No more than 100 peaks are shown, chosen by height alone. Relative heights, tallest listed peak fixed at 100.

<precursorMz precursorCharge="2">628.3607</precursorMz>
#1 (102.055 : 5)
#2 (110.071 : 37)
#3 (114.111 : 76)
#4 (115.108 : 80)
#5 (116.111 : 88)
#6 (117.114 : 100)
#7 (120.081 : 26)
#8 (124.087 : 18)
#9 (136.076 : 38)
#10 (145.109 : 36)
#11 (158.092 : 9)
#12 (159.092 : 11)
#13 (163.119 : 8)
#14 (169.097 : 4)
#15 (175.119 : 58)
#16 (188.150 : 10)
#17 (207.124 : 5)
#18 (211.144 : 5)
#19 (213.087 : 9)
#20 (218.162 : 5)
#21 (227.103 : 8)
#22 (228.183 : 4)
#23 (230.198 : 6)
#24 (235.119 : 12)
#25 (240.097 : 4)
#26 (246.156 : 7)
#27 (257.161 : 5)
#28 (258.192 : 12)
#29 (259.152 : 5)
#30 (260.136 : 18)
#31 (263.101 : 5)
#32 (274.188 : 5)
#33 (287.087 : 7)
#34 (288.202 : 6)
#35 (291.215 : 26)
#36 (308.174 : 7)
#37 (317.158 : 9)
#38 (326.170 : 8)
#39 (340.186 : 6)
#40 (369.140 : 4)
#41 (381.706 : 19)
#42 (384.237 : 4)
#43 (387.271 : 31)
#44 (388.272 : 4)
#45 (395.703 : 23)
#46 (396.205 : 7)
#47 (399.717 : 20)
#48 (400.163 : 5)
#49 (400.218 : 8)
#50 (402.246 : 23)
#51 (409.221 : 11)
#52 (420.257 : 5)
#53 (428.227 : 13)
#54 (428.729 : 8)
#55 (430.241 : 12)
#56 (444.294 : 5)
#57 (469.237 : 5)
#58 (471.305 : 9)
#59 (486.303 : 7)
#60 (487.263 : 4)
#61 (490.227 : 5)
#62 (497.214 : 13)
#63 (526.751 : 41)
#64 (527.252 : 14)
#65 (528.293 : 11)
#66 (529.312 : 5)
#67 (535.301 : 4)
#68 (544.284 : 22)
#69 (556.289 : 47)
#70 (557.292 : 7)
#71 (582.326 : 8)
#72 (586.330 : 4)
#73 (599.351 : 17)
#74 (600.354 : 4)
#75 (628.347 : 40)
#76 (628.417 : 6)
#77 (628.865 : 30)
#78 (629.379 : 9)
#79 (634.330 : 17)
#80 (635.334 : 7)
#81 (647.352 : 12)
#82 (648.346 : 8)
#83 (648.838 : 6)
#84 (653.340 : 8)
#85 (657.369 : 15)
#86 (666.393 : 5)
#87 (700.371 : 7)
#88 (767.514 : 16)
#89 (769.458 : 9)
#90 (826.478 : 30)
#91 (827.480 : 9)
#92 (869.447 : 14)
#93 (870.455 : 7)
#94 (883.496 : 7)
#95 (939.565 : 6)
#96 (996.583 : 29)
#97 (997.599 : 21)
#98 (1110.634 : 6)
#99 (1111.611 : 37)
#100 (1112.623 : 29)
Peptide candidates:
* [iTRAQ4plex]-DGLGGLPDIVR (confidence 0.99)
Calculated monoisotopic mass: 1254.7054 Da | Error: +1.2 ppm | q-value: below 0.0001 | Taxon: Mus musculus | Observed mass: 1254.707 Da | Order not shown by the fragments: P7-D8
Fragment assignments: tag reporter at 114.111; tag reporter at 115.108; tag reporter at 116.111; tag reporter at 117.114; cleaved tag at 145.109; y1-NH3 at 158.092; y1 at 175.119; y2-NH3 at 257.161; b1 at 260.136; y2 at 274.188; b2 at 317.158; int LPD at 326.170; y3 at 387.271; y3 isotope at 388.272; a3 at 402.246; b3 at 430.241; b4 at 487.263; b5 at 544.284; y5-NH3 at 582.326; y5 at 599.351; y5 isotope at 600.354; b6 at 657.369; y7 at 769.458; y8 at 826.478; y8 isotope at 827.480; b8 at 869.447; b8 isotope at 870.455; y9 at 939.565; y10 at 996.583

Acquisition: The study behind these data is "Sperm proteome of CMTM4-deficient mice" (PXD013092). Origin (species): Mus musculus. Recorded for this sample: material: sperm; itraq mix: Cmtm4 knockout and wild type. Protease: trypsin. The instrument in this experiment was Q Exactive.